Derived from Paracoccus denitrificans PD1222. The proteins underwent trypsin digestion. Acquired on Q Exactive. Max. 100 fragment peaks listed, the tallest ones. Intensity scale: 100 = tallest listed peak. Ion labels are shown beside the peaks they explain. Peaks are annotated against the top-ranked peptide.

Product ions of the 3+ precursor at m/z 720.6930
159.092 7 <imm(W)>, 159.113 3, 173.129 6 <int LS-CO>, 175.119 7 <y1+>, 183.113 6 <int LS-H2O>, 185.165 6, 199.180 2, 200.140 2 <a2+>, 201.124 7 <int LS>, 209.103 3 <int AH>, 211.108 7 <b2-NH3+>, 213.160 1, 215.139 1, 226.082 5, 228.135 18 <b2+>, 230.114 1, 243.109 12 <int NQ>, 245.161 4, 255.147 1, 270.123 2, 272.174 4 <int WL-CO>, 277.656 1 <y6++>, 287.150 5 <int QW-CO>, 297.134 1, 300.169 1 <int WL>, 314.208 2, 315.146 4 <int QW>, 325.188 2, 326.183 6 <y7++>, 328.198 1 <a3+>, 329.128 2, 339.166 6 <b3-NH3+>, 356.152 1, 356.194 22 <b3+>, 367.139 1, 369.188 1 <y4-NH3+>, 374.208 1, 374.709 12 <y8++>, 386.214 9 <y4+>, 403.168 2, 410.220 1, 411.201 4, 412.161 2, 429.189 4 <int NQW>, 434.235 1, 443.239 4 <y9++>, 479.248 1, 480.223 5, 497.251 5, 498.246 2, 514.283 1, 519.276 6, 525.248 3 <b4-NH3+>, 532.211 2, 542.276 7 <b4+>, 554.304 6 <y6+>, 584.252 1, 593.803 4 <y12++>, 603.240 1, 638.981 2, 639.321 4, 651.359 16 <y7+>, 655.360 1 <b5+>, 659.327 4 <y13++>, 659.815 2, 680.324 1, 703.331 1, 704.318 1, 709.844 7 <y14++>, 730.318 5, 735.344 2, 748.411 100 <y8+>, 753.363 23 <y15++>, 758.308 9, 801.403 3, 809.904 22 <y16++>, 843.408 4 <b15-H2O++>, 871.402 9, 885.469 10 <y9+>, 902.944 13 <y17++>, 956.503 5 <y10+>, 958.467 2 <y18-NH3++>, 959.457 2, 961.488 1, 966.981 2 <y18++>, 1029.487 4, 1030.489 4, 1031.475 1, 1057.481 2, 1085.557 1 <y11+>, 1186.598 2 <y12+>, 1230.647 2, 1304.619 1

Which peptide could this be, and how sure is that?
LNQWLSTMTEAHPPPAPGGR, 99%